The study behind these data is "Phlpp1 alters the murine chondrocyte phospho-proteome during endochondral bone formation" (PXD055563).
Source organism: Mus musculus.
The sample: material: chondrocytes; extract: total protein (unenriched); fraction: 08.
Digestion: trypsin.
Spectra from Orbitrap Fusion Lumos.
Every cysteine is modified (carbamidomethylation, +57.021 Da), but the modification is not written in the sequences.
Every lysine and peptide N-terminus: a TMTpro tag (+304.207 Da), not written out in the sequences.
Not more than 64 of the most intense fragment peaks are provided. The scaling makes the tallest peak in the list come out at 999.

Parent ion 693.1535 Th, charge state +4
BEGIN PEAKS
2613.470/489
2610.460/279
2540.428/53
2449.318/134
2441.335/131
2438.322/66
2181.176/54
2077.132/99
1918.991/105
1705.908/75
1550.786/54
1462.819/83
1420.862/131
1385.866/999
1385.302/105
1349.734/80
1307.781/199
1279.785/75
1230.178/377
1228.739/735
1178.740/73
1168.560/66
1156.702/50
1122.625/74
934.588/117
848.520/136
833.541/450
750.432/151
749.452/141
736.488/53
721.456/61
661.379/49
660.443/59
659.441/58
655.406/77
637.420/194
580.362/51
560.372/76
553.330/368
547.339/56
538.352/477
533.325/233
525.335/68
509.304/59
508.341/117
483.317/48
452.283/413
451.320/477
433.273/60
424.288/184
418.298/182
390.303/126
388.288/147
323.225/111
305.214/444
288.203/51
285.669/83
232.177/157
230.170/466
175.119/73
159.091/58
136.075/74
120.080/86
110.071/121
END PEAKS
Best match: IDKVNEIVETNRPDSK - 0.99
Chemical formula: C102[13C]21H208N26[15N]6O38; Calculated monoisotopic mass: 2768.5854 Da; Matched intensity: 27%; Bonds covered: 10 of 15; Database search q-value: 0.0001; Source protein: 26S proteasome non-ATPase regulatory subunit 6 (Psmd6, Q99JI4); Location: 347-362; Order taken from the database: V8-R12, P13-D14
Explained peaks: tag ion 305.214 | a1 390.303 | b1 418.298 | y1 451.320 | b3(2+) 483.317 | b2 533.325 | y2 538.352 | y4 750.432 | b5 1178.740 | a6 1279.785 | b6 1307.781 | y9 1349.734 | precursor(2+) 1385.302 | b7 1420.862 | y10 1462.819 | y12 1705.908
Probably co-isolated: FTPVVSK [z=2] - b2 553.330 | y3 637.420 | y4 736.488 | b4 749.452 | y5 833.541 | b5 848.520 | y6 934.588